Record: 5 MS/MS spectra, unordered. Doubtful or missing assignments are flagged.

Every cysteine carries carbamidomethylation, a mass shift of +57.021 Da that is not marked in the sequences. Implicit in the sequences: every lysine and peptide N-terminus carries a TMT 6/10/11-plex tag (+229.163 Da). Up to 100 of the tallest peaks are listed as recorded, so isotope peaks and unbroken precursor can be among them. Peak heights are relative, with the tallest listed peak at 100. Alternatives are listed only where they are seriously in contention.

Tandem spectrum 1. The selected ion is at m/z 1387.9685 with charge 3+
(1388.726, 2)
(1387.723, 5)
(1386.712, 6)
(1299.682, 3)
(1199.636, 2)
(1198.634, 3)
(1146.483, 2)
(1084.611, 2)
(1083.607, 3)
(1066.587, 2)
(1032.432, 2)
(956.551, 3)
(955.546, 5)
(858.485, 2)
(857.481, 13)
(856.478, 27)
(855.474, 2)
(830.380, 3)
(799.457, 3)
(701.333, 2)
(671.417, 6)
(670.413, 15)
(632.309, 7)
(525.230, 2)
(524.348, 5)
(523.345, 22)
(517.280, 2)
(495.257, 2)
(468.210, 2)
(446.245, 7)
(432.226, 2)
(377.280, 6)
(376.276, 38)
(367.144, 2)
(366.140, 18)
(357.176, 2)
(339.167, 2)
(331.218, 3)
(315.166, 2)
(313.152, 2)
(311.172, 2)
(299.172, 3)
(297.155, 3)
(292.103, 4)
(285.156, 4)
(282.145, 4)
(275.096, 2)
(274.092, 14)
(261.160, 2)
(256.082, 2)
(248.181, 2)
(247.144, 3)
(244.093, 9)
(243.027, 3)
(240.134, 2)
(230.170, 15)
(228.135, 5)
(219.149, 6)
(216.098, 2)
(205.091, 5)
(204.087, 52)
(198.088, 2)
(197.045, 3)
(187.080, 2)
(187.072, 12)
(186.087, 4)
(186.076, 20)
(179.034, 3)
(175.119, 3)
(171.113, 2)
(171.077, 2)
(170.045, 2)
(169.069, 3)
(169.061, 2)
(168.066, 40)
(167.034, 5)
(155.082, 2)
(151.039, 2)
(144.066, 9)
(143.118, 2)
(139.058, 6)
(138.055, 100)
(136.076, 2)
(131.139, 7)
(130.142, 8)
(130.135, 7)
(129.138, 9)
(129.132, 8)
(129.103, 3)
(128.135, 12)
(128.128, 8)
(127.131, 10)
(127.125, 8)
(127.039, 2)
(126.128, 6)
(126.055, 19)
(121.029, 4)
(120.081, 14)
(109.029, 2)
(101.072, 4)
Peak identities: none made
Match: no confident match

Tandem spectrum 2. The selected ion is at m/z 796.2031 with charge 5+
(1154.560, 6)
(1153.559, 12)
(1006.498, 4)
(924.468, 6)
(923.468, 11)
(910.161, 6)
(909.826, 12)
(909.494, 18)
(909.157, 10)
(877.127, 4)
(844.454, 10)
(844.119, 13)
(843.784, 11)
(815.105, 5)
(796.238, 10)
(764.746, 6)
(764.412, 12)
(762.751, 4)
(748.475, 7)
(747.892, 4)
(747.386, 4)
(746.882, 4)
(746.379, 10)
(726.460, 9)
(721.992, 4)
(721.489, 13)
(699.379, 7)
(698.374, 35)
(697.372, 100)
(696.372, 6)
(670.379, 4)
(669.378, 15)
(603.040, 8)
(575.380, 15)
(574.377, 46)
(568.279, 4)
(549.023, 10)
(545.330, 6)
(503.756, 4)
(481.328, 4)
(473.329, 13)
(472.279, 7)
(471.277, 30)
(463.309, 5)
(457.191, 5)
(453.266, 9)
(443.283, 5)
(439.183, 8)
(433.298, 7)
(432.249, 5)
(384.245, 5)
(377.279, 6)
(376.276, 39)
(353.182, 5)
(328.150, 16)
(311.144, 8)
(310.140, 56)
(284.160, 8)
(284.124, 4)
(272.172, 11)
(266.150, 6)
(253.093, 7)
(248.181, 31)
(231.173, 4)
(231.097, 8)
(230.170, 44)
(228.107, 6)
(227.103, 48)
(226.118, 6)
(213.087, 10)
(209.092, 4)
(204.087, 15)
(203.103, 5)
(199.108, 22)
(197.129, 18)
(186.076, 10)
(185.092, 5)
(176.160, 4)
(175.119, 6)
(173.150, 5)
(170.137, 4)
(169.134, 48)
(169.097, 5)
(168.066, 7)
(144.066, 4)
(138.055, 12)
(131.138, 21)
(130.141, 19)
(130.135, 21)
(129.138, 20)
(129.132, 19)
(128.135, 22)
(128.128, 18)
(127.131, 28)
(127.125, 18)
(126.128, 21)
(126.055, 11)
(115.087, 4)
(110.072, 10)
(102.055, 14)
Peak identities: none made
Match: unknown

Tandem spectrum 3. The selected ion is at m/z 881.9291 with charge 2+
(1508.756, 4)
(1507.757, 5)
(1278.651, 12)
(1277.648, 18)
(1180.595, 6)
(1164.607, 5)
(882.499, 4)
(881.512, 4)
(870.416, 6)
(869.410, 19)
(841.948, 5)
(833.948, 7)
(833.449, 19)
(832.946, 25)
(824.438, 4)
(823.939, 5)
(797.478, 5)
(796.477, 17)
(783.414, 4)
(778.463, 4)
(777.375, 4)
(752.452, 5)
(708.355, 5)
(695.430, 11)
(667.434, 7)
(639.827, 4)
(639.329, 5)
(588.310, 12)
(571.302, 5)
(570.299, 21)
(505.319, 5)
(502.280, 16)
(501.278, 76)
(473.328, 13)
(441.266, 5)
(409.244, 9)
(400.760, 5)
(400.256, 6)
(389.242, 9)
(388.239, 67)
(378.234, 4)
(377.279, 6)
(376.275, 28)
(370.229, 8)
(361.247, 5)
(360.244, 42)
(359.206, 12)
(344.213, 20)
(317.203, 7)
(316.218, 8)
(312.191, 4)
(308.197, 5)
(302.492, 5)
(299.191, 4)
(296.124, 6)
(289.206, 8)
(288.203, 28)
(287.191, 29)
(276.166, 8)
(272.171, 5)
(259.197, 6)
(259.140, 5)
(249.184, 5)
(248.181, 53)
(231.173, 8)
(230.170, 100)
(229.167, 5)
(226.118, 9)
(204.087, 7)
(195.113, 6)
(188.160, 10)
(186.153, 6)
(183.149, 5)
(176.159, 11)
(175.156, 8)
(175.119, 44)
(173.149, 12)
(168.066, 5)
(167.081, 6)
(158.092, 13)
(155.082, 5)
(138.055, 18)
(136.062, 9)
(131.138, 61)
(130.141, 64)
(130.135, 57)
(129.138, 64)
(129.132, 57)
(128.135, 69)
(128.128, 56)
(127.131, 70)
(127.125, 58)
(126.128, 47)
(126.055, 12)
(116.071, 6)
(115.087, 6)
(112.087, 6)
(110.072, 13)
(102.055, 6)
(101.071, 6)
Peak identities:
y1 175.119
y2 276.166
y4 501.278
b1 287.191
b2 388.239
b5 695.430
b6 796.477
y1-NH3 158.092
y2-NH3 259.140
y5-H3PO4 570.299
y8-H3PO4 869.410
y11-H3PO4 1180.595
y12-H3PO4 1277.648
y12-H3PO4++ 639.329
b2-H2O 370.229
b6-H2O 778.463
b10-H3PO4 1164.607
a1 259.197
a2 360.244
a5 667.434
p-H3PO4++ 832.946
int(PP) 195.113
int(PQ) 226.118
int(PPL) 308.197
int(PLT) 312.191
int(TPPL) 409.244
imm. Q 101.071
imm. R-NH3 112.087
intact tag 230.170
reporter 126.128
reporter 127.125
reporter 127.131
reporter 128.128
reporter 128.135
reporter 129.132
reporter 129.138
reporter 130.135
reporter 130.141
reporter 131.138
intact tag iso1 231.173
a2 iso1 361.247
b2 iso1 389.242
y4 iso1 502.280
y5-H3PO4 iso1 571.302
y12-H3PO4++ iso1 639.827
b6 iso1 797.478
p-H3PO4++ iso1 833.449
p-H3PO4++ iso2 833.948
y8-H3PO4 iso1 870.416
y12-H3PO4 iso1 1278.651
Match: GTPPLTPSDS[+79.9663]PQTR
Match confidence: 65%
Next best: GTPPLTPS[+79.9663]DSPQTR - 30%
The fragments leave the site open.

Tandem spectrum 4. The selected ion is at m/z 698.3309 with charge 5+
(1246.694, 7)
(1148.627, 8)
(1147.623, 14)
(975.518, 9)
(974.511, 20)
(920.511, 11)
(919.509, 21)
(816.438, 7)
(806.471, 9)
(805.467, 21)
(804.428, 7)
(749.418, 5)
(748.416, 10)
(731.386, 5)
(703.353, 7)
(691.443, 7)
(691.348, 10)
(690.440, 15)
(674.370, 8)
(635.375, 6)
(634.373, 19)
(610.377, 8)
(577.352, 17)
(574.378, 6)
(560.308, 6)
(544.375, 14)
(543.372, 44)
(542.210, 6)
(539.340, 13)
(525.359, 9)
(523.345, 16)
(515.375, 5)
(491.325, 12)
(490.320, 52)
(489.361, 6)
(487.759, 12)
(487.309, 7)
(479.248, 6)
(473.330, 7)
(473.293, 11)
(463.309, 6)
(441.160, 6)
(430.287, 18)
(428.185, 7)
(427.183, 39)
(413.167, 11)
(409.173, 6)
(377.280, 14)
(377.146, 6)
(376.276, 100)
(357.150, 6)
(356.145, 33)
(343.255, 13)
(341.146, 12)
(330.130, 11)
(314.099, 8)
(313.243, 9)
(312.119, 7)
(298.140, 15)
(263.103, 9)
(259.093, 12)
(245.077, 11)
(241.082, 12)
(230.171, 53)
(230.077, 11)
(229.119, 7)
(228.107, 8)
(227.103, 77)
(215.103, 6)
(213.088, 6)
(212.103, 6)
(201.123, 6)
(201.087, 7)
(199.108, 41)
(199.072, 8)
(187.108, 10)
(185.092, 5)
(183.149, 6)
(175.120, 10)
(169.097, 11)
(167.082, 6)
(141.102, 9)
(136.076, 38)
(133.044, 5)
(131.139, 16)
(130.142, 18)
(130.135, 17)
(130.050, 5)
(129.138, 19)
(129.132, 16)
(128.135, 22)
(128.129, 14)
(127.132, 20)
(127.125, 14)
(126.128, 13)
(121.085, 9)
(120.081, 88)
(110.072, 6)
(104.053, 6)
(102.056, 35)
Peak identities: none made
Match: no confident match

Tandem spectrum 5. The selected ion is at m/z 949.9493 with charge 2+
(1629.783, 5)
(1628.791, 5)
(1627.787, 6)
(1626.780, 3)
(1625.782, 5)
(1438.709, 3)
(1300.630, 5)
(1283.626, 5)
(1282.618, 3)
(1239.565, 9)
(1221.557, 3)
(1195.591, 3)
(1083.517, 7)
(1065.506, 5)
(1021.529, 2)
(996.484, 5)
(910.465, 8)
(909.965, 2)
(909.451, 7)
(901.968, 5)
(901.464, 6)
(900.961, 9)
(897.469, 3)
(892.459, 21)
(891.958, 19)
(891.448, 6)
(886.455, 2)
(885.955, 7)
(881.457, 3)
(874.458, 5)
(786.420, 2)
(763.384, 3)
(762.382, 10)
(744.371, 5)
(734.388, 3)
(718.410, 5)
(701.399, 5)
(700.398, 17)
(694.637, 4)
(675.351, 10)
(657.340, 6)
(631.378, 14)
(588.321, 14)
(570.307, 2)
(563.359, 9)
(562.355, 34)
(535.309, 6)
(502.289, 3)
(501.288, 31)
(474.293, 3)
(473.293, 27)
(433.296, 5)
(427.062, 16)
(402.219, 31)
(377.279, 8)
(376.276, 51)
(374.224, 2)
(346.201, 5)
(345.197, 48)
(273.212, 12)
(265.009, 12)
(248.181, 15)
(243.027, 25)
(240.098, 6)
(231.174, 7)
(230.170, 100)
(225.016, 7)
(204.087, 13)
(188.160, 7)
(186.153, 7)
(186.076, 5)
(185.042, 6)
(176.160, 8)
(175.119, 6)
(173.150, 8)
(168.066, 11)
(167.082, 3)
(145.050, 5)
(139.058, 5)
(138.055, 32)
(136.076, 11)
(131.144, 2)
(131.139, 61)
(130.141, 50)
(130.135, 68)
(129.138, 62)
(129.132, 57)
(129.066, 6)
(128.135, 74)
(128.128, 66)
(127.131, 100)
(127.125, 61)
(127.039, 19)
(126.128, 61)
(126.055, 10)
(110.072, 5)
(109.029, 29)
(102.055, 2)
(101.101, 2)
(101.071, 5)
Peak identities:
y1 376.276
y2 562.355
b1 345.197
b2 402.219
b3 501.288
b4 588.321
b5 675.351
b6 762.382
b7 909.451
b8 996.484
b9 1083.517
y3-H3PO4 631.378
y4-H3PO4 718.410
y10-H3PO4 1300.630
b4-H2O 570.307
b5-H2O 657.340
b6-H2O 744.371
b7-H2O 891.448
b9-H2O 1065.506
b11-H3PO4 1239.565
a2 374.224
a3 473.293
a6 734.388
a7 881.457
p-H3PO4++ 900.961
intact tag 230.170
reporter 126.128
reporter 127.125
reporter 127.131
reporter 128.128
reporter 128.135
reporter 129.132
reporter 129.138
reporter 130.135
reporter 130.141
reporter 131.139
reporter 131.144
intact tag iso1 231.174
b1 iso1 346.201
y1 iso1 377.279
a3 iso1 474.293
b3 iso1 502.289
y2 iso1 563.359
b6 iso1 763.384
p-H3PO4++ iso1 901.464
p-H3PO4++ iso2 901.968
b7 iso1 910.465
Match: DGVSSSFSSSS[+79.9663]WK
Match confidence: 85%
Next best: DGVSSSFSS[+79.9663]SSWK - 10%
The fragments leave the site open.
Precursor mass error: -1.3 ppm

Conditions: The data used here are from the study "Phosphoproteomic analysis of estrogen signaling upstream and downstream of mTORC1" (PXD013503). The analysed material came from Homo sapiens. Cells digested with trypsin, TMT-labelled, phosphopeptide-enriched and fractionated; LC-MS/MS on a Q Exactive. Mass spectrometer used: Q Exactive.